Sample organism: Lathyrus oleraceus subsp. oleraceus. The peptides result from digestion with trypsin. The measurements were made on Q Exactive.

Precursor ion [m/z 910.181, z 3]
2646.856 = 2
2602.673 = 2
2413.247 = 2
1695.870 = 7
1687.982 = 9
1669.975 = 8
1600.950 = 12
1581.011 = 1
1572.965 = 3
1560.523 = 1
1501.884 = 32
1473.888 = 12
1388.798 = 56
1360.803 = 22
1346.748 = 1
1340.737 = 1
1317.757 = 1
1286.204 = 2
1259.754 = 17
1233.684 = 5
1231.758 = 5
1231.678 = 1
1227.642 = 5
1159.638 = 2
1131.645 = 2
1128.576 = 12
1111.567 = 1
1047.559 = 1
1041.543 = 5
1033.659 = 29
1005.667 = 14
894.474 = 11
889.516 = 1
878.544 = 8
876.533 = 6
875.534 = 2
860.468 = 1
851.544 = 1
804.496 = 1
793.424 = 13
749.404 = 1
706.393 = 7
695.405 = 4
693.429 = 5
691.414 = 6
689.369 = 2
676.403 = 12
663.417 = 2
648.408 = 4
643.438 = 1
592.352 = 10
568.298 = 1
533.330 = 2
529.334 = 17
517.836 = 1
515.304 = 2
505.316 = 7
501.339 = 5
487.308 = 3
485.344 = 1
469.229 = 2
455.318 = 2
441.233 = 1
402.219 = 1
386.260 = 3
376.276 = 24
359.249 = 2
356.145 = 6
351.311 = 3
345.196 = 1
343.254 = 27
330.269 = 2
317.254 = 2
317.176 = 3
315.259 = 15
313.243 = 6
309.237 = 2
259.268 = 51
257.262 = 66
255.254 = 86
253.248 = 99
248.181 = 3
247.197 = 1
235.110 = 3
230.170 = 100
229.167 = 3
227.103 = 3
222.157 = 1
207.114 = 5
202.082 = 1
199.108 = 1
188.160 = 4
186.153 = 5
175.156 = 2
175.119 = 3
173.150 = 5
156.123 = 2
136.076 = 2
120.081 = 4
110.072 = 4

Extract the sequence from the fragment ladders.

Precursor: m/z 910.181; charge: 3+; neutral mass: 2727.521 Da.

Reading from the C-terminal end, the y series starts at water plus a proton (19.018):
y1 376.276: +357.258 = K(+229.16)
y2 505.316: +129.040 = E
y3 592.352: +87.036 = S
y4 706.393: +114.041 = N
y5 793.424: +87.031 = S
y6 894.474: +101.050 = T
y7 1041.543: +147.069 = F
y8 1128.576: +87.033 = S
y9 1227.642: +99.066 = V
y10 1340.737: +113.095 = L/I
y? 1695.870: +355.133 = a gap of unknown composition
What is left from the last y ion to MH+: 1032.66 = a gap of unknown composition

The b ions, taken from the N-terminus, build up from a proton (1.007):
b1 343.254: +342.247 = L/I with the terminal +229.16
b2 529.334: +186.080 = W
b3 676.403: +147.069 = F
b4 1033.659: +357.256 = K(+229.16)
b6 1259.754: +226.095 = possibly E + P
b7 1388.798: +129.044 = E
b8 1501.884: +113.086 = L/I
b9 1600.950: +99.066 = V
b10 1687.982: +87.032 = S

Partial sequence: [TMT6plex]-LWFK[TMT6plex](226.095 Da)ELVSFTSNSEK[TMT6plex]. L stands for leucine or isoleucine, which have the same mass.

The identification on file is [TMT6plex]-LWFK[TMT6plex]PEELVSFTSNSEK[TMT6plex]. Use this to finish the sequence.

226.095 = PE (calculated 226.095)
Peptide mass: 2727.509 Da (calculated).

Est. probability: 0.99
Identified fragments: 120.081 is immonium F; 230.170 is cleaved tag; 315.259 is a1; 343.254 is b1; 356.145 is internal PEE; 359.249 is y1-NH3; 376.276 is y1; 469.229 is internal PEEL; 487.308 is y2-H2O; 501.339 is a2; 505.316 is y2; 529.334 is b2; 568.298 is internal PEELV; 592.352 is y3; 648.408 is a3; 676.403 is b3; 689.369 is y4-NH3; 691.414 is internal WFK[TMT6plex]; 706.393 is y4; 793.424 is y5; 894.474 is y6; 1005.667 is a4; 1033.659 is b4; 1041.543 is y7; 1128.576 is y8; 1227.642 is y9; 1231.758 is a6; 1259.754 is b6; 1340.737 is y10; 1360.803 is a7; 1388.798 is b7; 1473.888 is a8; 1501.884 is b8; 1572.965 is a9; 1600.950 is b9; 1669.975 is b10-H2O; 1687.982 is b10; 1695.870 is y13